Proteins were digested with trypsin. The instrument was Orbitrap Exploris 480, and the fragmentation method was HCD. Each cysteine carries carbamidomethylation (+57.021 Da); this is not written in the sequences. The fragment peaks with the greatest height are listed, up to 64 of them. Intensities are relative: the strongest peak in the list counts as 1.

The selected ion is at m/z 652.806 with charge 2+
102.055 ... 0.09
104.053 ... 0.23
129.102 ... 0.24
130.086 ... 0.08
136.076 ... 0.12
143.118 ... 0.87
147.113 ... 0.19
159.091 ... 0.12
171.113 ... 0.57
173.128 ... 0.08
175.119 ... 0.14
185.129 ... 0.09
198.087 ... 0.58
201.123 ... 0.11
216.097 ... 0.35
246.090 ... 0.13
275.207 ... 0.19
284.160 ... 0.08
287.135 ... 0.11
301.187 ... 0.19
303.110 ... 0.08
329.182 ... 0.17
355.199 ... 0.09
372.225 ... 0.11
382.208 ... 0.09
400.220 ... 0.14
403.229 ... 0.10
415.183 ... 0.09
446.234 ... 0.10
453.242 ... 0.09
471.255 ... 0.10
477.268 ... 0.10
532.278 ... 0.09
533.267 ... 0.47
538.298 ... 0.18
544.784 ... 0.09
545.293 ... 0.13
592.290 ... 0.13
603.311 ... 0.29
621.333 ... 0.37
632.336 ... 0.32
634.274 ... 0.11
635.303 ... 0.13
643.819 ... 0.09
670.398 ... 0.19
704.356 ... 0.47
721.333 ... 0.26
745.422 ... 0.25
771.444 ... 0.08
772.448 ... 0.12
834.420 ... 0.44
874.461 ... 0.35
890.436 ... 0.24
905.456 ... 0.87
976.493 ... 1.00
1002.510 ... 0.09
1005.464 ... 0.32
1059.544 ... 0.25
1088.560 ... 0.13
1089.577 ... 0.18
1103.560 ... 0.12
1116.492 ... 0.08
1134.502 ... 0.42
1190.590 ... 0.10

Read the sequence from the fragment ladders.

A precursor at m/z 652.806 with charge 2+ means a neutral mass of 1303.597 Da.

From a start of water plus a proton (19.018), the y ions read from the C-terminal end:
y1 147.113: +128.095 = K
y3 403.229: +256.116 = tentatively Q + Q
y5 603.311: +200.082 = perhaps A + E (order unknown)
y6 704.356: +101.045 = T
y7 890.436: +186.080 = W
y8 1005.464: +115.028 = D
y9 1134.502: +129.038 = E
Mass difference, last y ion to MH+: 170.10 = perhaps A + V, or G + L/I (order unknown)

Reading the b ions from the N-terminus, with a proton (1.007) as the start:
b2 171.113: +170.106 = perhaps A + V, or G + L/I (order unknown)
b4 415.183: +244.070 = perhaps D + E, or M(+15.99) + P (order unknown)

Putting the steps together: [170.106 Da]EDWT[200.082 Da][256.116 Da]K. This is not a full sequence.

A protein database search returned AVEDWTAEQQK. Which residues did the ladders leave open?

170.106: AV, 170.106 by calculation
200.082: AE, 200.080 by calculation
256.116: QQ, 256.117 by calculation
Whole peptide: calculated 1303.604 Da, measured 1303.597.

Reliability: near certain
Labelled peaks:
imm. E	102.055
y(1)-H2O	129.102
y(1)-NH3	130.086
a(2)	143.118
y(1)	147.113
imm. W	159.091
b(2)	171.113
y(3)	403.229
b(4)	415.183
y(5)	603.311
y(6)	704.356
y(7)	890.436
y(8)	1005.464
y(9)-H2O	1116.492
y(9)	1134.502